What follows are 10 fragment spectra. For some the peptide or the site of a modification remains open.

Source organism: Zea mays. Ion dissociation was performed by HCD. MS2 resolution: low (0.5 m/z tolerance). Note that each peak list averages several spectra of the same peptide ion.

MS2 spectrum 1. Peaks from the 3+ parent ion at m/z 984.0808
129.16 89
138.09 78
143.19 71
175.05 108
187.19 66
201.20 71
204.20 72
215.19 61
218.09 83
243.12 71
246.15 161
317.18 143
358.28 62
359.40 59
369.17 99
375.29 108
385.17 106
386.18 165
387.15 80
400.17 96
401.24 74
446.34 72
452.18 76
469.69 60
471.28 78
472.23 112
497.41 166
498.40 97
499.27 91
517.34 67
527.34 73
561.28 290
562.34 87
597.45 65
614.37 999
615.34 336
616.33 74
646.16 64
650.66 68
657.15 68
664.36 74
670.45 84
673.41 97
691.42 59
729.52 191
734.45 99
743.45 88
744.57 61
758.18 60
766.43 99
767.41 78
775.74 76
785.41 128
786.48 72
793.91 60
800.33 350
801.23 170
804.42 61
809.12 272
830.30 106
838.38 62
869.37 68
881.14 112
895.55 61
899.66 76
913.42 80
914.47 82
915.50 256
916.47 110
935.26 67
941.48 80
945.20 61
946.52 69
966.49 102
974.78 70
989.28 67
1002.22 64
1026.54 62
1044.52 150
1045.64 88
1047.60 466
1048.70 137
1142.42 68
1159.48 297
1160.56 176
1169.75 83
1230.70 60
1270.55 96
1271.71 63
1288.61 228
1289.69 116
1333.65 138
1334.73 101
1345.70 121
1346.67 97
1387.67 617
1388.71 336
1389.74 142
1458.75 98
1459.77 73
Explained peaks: 614.37 (y6), 800.33 (y8), 615.34 (y6 13C), 1159.48 (y11), 561.28 (b7), 915.50 (y9), 1288.61 (y12), 729.52 (y7), 1160.56 (y11 13C), 801.23 (y8 13C), 246.15 (y2), 1044.52 (y10), 1345.70 (b15 or y27-H2O++), 1289.69 (y12 13C), 916.47 (y9 13C), 175.05 (y1), 375.29 (y3), 830.30 (b10), 766.43 (b17-H2O++), 1458.75 (y14), 673.41 (b15++), 1270.55 (y12-H2O), 1045.64 (y10 13C), 562.34 (b7 13C), 664.36 (b15-H2O++), 1459.77 (y14 13C), 446.34 (y4), 243.12 (b3), 517.34 (y5), 1271.71 (y12-H2O 13C), 1026.54 (y10-H2O), 215.19 (a3), 1230.70 (b14)
Match: KGGGGGM(+15.99)PGDDGLDDFGLEDEDADPAAEAR, very high
Mods: oxidation on M7 | Monoisotopic mass: 2949.2207 Da | Share of listed intensity explained: 44% | Bond coverage: 18 of 29 | Order not fixed by the main ion series: K1-G3, G4-M7, P8-D10, D11-D14, G17-L18

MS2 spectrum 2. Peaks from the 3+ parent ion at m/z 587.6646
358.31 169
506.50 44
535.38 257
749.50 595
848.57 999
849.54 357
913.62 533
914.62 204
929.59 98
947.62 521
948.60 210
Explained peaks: 848.57 (b8), 749.50 (b7), 913.62 (y8), 947.62 (b9), 849.54 (b8 13C), 535.38 (b5), 948.60 (b9 13C), 914.62 (y8 13C), 358.31 (y6++), 929.59 (b9-H2O)
Match: KYGADITVVVIDDKPK, high
Mods: none | Monoisotopic mass: 1759.9720 Da | Share of listed intensity explained: 99% | Bond coverage: 5 of 15 | Order not fixed by the main ion series: K1-D5, I6-T7, I11-K16

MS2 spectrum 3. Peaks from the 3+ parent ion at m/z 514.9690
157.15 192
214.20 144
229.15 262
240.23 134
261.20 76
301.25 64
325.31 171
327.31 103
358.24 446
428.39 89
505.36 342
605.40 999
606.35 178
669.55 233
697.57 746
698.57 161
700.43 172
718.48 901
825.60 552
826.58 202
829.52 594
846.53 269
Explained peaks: 605.40 (y5), 718.48 (y6), 697.57 (b7), 829.52 (y7-NH3), 825.60 (b8), 846.53 (y7), 669.55 (a7), 826.58 (b8 13C), 606.35 (y5 13C), 700.43 (y6-H2O), 325.31 (b3-H2O), 698.57 (b7 13C), 214.20 (a2)
Match: KLTALGLQITPMEK, high
Mods: none | Monoisotopic mass: 1541.8851 Da | Share of listed intensity explained: 76% | Bond coverage: 3 of 13 | Order not fixed by the main ion series: K1-L7, T10-K14

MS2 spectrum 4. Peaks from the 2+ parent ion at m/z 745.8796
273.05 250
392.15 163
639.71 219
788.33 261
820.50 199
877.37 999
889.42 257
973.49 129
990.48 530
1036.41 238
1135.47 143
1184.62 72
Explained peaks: 889.42 (y8), 1036.41 (y9), 1135.47 (y10)
Match: IEIVM(+15.99)NTLSSDPR, high
Mods: oxidation on M5 | Monoisotopic mass: 1489.7446 Da | Share of listed intensity explained: 18% | Bond coverage: 3 of 12 | Order not fixed by the main ion series: I1-I3, N6-R13

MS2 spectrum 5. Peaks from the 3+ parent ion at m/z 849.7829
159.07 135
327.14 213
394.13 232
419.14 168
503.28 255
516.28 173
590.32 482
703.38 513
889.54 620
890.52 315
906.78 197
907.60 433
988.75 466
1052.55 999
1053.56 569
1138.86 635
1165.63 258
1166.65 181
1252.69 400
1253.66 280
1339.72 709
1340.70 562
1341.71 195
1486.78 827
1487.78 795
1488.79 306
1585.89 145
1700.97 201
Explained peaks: 1052.55 (y9), 1486.78 (y13), 1487.78 (y13 13C), 1339.72 (y12), 1138.86 (y21++), 889.54 (y8), 1053.56 (y9 13C), 1340.70 (y12 13C), 703.38 (y6), 590.32 (y5), 988.75 (y17++), 1252.69 (y11), 890.52 (y8 13C), 1253.66 (y11 13C), 1165.63 (y10), 503.28 (y4), 906.78 (y16++), 1166.65 (y10 13C), 1585.89 (y14)
Match: GN(+0.98)VGTAAYLNVFSSIYSVLSDLKK, low; alternatively GNVGTAAYLN(+0.98)VFSSIYSVLSDLKK, low

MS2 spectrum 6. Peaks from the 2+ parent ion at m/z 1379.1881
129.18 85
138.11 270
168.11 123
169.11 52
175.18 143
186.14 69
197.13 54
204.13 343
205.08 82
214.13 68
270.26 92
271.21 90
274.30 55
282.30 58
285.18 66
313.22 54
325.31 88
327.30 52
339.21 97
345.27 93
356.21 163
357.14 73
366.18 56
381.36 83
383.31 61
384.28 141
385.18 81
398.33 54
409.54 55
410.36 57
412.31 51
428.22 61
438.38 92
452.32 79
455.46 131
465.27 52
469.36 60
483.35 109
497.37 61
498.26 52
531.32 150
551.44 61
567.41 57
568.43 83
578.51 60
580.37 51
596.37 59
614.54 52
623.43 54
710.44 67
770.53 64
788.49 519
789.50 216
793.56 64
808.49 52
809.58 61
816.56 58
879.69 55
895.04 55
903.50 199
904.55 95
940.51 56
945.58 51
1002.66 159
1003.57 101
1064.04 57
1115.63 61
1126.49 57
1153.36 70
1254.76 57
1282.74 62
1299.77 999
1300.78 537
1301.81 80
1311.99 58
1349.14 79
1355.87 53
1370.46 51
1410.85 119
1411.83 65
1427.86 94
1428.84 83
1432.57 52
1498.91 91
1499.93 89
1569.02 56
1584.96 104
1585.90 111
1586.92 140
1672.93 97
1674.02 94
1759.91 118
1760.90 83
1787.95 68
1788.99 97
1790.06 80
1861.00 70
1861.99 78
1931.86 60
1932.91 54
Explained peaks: 1299.77 (y12), 1300.78 (y12 13C), 788.49 (y7), 789.50 (y7 13C), 903.50 (y8), 356.21 (a5), 1002.66 (y9), 531.32 (y4), 175.18 (y1), 384.28 (b5), 1586.92 (y15), 455.46 (a6), 1410.85 (y13-H2O), 483.35 (b6), 1003.57 (y9 13C), 904.55 (y8 13C), 345.27 (y3), 271.21 (b4), 1760.90 (y17), 568.43 (a7), 186.14 (a3), 214.13 (b3), 710.44 (b8), 770.53 (y7-H2O), 1282.74 (y12-NH3), 1115.63 (y10), 578.51 (b7-H2O), 596.37 (b7), 366.18 (b5-H2O), 274.30 (y2), 197.13 (b3-NH3), 327.30 (y3-H2O), 465.27 (b6-H2O), 808.49 (b9-NH3)
Match: GGVGLVLNDATSSSAQ(+0.98)PSLVDGAEWAVR, moderate; alternatively GGVGLVLN(+0.98)DATSSSAQPSLVDGAEWAVR, very low

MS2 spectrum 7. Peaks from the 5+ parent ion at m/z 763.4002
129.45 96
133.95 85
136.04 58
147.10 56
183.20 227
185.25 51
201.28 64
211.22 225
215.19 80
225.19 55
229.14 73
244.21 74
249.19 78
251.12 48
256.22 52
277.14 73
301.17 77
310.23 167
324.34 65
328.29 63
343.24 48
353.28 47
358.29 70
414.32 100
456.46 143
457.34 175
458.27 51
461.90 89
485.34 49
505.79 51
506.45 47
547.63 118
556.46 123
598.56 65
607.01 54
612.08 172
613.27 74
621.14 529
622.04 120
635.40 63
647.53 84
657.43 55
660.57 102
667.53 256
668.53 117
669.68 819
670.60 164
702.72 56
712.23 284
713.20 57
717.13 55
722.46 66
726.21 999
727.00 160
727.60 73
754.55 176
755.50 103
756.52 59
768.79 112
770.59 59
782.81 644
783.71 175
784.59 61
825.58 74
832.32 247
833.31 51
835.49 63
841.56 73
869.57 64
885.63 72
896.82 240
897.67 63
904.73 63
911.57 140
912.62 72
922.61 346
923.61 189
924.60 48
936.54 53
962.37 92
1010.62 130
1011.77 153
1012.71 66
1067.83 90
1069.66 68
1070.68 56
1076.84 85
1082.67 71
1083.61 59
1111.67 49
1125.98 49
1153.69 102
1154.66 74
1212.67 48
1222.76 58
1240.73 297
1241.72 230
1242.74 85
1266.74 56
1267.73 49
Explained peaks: 726.21 (b12++), 669.68 (b11++ or b17+++), 782.81 (b13++), 621.14 (b10++), 922.61 (y8), 1240.73 (b10), 667.53 (y5), 832.32 (b14++), 896.82 (b15++), 1241.72 (b10 13C), 923.61 (y8 13C), 754.55 (y6), 457.34 (y3), 310.23 (y2), 1011.77 (y17++), 456.46 (b7++), 911.57 (b7), 1010.62 (b8), 556.46 (b9++), 668.53 (y5 13C), 755.50 (y6 13C), 1153.69 (y10), 962.37 (y16++ or y25-H2O+++), 1067.83 (b18++), 461.90 (y8++), 249.19 (a2), 825.58 (y7), 1154.66 (y10 13C), 277.14 (b2), 912.62 (b7 13C), 1082.67 (y9), 1083.61 (y9 13C), 147.10 (y1), 1266.74 (y11), 458.27 (y3 13C), 1111.67 (b9), 485.34 (b4-H2O), 1267.73 (y11 13C)
Match: FELIRHDVTEPLLVEVDQIYHLAC(+57.02)PASPIFYK, very high
Mods: carbamidomethylation on C24 | Monoisotopic mass: 3811.9648 Da | Share of listed intensity explained: 59% | Bond coverage: 20 of 31 | Order not fixed by the main ion series: F1-E2, L3-D7, P11-L12, V16-Q18, I19-H21, P28-I29

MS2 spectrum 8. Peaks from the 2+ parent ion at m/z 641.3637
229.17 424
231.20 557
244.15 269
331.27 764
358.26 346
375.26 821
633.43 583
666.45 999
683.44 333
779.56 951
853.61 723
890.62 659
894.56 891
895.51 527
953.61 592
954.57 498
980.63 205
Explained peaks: 666.45 (y5), 779.56 (y6), 894.56 (b7), 375.26 (b3), 895.51 (b7 13C), 358.26 (b3-NH3)
Match: KFVQIYDLQK, high
Mods: none | Monoisotopic mass: 1280.7129 Da | Share of listed intensity explained: 45% | Bond coverage: 4 of 9 | Order not fixed by the main ion series: K1-V3, Y6-D7, L8-K10

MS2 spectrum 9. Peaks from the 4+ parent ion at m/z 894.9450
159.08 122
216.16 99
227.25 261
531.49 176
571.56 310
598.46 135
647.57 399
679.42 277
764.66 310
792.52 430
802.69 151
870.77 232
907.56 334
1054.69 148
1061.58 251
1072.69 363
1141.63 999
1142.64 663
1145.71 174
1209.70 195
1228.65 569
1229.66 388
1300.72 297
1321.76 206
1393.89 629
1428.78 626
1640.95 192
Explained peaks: 1141.63 (y10), 1142.64 (y10 13C), 1428.78 (y13), 1228.65 (y11), 792.52 (y7), 1229.66 (y11 13C), 907.56 (y8), 571.56 (y10++), 764.66 (y14++), 679.42 (y6), 1061.58 (b9), 870.77 (y16++), 1321.76 (b11), 1209.70 (b23-H2O++), 1640.95 (y15), 531.49 (b9++), 159.08 (Imm-W)
Match: FSTYPHLTNM(+15.99)LLSTAGSVLVEASPHDLFWGGGR, high
Mods: oxidation on M10 | Monoisotopic mass: 3575.7507 Da | Share of listed intensity explained: 70% | Bond coverage: 11 of 32 | Taxon: Zea mays | Order not fixed by the main ion series: F1-N9, M10-L11, L12-S17, E21-A22, P24-H25, F28-R33

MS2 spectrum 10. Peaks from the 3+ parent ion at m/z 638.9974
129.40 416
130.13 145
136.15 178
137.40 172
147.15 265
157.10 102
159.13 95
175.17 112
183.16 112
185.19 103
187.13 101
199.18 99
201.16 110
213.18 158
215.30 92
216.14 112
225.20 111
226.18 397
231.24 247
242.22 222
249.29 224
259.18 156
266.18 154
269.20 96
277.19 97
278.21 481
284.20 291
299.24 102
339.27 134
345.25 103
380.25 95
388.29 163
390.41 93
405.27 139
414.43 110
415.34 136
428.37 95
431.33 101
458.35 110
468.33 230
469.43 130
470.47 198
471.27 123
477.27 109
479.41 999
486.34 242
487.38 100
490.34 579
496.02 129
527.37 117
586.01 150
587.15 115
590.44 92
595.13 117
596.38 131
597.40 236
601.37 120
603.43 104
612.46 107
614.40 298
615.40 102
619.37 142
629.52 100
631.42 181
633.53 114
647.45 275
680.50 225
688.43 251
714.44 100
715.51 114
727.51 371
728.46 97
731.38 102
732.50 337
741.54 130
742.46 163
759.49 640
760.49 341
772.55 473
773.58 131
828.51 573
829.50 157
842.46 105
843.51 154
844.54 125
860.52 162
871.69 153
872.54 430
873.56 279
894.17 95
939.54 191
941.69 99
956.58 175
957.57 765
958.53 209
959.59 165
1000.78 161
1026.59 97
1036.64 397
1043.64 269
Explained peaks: 759.49 (b7), 828.51 (y7), 872.54 (b8), 226.18 (b2), 727.51 (y6), 760.49 (b7 13C), 614.40 (y5), 284.20 (y2), 873.56 (b8 13C), 1043.64 (y9), 147.15 (y1), 688.43 (b6), 486.34 (y4), 597.40 (y5-NH3), 468.33 (y4-H2O), 956.58 (y8), 829.50 (y7 13C), 130.13 (y1-NH3), 415.34 (y3), 596.38 (y5-H2O or y16+++), 595.13 (b11++), 715.51 (b13++), 458.35 (b4), 299.24 (a3), 615.40 (y5 13C), 487.38 (y4 13C), 728.46 (y6 13C), 894.17 (y16++)
Match: KPTMTEALSQTLQAMHK, very high
Mods: none | Monoisotopic mass: 1913.9703 Da | Share of listed intensity explained: 34% | Bond coverage: 14 of 16 | Order not fixed by the main ion series: T3-M4, T5-E6